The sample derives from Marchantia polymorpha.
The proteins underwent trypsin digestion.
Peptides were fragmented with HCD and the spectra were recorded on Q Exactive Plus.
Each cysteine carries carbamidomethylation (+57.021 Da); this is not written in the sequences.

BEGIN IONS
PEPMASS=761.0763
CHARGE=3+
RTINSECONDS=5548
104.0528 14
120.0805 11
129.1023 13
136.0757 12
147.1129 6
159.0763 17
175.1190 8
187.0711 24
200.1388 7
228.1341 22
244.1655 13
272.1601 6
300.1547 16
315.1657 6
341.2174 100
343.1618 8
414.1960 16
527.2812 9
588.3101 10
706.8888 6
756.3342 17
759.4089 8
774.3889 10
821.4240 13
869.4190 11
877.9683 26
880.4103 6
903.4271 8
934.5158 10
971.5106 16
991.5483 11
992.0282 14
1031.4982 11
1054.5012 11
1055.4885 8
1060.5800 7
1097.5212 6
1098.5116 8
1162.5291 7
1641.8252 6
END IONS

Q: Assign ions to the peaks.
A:
| m/z | ion |
|---|---|
| 147.1129 | y1 +K |
| 244.1655 | y2 +P |
| 341.2174 | y3 +P |
| 971.5106 | y9 |
| 706.8888 | y13++ |
| 1641.8252 | y15 +ND |
| 821.4240 | y15++ |
| 877.9683 | y16++ +L |
| 934.5158 | y17++ +L |
| 991.5483 | y18++ +N |
| 187.0711 | b2 +DA |
| 300.1547 | b3 +L |
| 414.1960 | b4 +N |
| 527.2812 | b5 +L |
| 869.4190 | b8 +LND |
| 129.1023 | y1-H2O |
| 159.0763 | a2 |
| 272.1601 | a3 |
| 200.1388 | internal LN-CO |
| 228.1341 | internal LN |
| 343.1618 | internal LND |
| 120.0805 | imm(F) |

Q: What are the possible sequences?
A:
* DALNLLNDLAEKPESFAVPPK (0.99)

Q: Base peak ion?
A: mz=341.2174; ion=y3; description=the last 3 residues (PPK), charge 1+

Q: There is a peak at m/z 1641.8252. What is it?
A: m/z 1641.8252 is labelled y15, which refers to the last 15 residues (NDLAEKPESFAVPPK), charge 1+.

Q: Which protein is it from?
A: CNH domain-containing protein (AXG93_4751s1170, A0A176VFR1), residues 564 to 584 (shared; other genes: 1).

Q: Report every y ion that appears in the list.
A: y1, y2, y3, y9, y13, y15, y16, y17 and y18.